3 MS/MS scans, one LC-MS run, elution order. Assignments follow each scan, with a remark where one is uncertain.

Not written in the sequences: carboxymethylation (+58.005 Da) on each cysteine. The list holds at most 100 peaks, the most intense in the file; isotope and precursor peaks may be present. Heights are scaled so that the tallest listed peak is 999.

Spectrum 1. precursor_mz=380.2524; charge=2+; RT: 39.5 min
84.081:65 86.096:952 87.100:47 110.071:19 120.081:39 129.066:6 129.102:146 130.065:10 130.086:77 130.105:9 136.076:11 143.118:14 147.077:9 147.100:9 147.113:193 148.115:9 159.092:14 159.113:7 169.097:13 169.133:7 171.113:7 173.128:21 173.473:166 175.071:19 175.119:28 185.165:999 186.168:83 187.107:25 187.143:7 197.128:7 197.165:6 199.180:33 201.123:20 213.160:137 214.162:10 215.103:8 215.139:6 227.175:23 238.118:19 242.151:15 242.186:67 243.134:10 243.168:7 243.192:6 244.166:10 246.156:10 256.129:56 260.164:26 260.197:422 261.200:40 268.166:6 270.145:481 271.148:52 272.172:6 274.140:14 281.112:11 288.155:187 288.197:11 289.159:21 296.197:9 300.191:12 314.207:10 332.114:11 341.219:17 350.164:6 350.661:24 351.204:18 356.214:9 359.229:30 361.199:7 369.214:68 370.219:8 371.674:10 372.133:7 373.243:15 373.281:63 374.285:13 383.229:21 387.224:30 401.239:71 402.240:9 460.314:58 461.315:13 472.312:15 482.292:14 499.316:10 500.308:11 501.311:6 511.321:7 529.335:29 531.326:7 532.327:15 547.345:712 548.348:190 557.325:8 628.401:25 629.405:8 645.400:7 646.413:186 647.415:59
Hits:
1) LVSSILK (0.90)
Interpreted peaks: y1 +K 147.113, y2 +L 260.197, y3 +I 373.281, y4 +S 460.314, y5 +S 547.345, y6 +V 646.413, b2 +LV 213.160, b3 +S 300.191, b4 +S 387.224, b5 +I 500.308, y1-H2O 129.102, y1-NH3 130.086, y2-H2O 242.186, y2-NH3 243.168, y5-H2O 529.335, y6-H2O 628.401, b4-H2O 369.214, a2 185.165, a4 359.229, a5 472.312, internal-SS-CO 147.077, internal-VS-CO 159.113, internal-VS-H2O 169.097, internal-SI-CO 173.128, internal-SS 175.071, internal-VS 187.107, internal-IL-CO 199.180, internal-SI 201.123, internal-IL 227.175, internal-VSS-H2O 256.129, internal-SSI-H2O 270.145, internal-VSS 274.140, internal-SSI 288.155, internal-SIL-H2O 296.197, internal-SIL 314.207, internal-SSIL 401.239, imm. K-NH3 84.081, imm. L/I 86.096, imm. L/I 13C 87.100, y1-H2O 13C 130.105, y1 13C 148.115, a2 13C 186.168, b2 13C 214.162, y2-H2O 13C 243.192, y2 13C 261.200, internal-SSI-H2O 13C 271.148, internal-SSI 13C 289.159, b4-H2O 13C 370.219, y3 13C 374.285, internal-SSIL 13C 402.240, y4 13C 461.315, b5 13C 501.311, y5 13C 548.348, y6-H2O 13C 629.405, y6 13C 647.415

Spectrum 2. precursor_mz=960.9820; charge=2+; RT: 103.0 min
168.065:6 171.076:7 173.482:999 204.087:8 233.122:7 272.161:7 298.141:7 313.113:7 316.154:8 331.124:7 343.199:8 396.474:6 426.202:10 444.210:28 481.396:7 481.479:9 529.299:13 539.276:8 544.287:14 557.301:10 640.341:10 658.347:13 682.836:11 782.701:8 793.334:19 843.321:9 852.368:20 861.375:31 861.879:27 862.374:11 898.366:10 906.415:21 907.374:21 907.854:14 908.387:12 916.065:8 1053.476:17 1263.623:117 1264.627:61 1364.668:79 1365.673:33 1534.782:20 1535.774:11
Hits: no confident match

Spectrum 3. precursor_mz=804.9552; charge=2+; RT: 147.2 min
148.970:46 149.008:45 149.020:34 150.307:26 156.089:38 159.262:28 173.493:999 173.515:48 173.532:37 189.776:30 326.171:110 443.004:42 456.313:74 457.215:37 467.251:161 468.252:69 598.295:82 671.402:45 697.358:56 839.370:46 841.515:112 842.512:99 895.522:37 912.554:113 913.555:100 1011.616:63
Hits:
1) [Gln->pyro-Glu]-QGRQMLIGFLVVHK (0.25)
Interpreted peaks: y8 912.554, b6 697.358, y8 13C 913.555

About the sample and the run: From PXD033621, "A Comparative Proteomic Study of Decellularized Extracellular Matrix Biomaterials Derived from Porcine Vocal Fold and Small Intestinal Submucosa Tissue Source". Source organism: Sus scrofa. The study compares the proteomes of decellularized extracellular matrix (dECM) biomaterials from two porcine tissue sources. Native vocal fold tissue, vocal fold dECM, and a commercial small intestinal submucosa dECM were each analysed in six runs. Conditions of this sample: material: vocal fold; treatment: decellularized. Digestion protease: trypsin. Instrument of acquisition: Orbitrap Fusion.